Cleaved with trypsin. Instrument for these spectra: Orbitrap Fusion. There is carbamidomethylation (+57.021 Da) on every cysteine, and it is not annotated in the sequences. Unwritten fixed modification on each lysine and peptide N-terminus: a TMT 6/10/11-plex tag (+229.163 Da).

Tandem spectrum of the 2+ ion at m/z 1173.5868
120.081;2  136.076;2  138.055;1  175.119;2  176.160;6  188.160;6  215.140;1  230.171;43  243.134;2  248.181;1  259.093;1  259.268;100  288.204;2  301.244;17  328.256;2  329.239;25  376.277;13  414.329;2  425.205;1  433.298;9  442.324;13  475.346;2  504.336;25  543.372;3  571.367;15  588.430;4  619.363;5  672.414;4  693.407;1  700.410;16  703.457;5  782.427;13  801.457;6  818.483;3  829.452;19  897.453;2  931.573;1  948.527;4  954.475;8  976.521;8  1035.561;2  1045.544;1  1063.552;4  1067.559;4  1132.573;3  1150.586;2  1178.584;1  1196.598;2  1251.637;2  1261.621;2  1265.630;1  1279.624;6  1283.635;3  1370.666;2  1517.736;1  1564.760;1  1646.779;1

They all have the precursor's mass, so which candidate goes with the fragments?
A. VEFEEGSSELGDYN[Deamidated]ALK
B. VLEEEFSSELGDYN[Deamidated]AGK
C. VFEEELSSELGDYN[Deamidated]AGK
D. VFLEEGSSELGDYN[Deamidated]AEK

B, sequence VLEEEFSSELGDYN[Deamidated]AGK. Compare the matched b and y ions: 2 for A, 23 for B, 17 for C and 2 for D.

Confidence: confident
Labelled peaks:
376.277 y1
433.298 y2
504.336 y3
619.363 y4
782.427 y5
897.453 y6
954.475 y7
1067.559 y8
1196.598 y9
1283.635 y10
1370.666 y11
1517.736 y12
1646.779 y13
329.239 b1
442.324 b2
571.367 b3
700.410 b4
829.452 b5
976.521 b6
1063.552 b7
1150.586 b8
1279.624 b9
1564.760 b12
1178.584 y9-H2O
1265.630 y10-H2O
1045.544 b7-H2O
1132.573 b8-H2O
1261.621 b9-H2O
301.244 a1
414.329 a2
543.372 a3
672.414 a4
801.457 a5
948.527 a6
1035.561 a7
1251.637 a9
215.140 LE-CO internal
243.134 LE internal
259.093 EE internal
120.081 imm(F)
136.076 imm(Y)
230.171 tag ion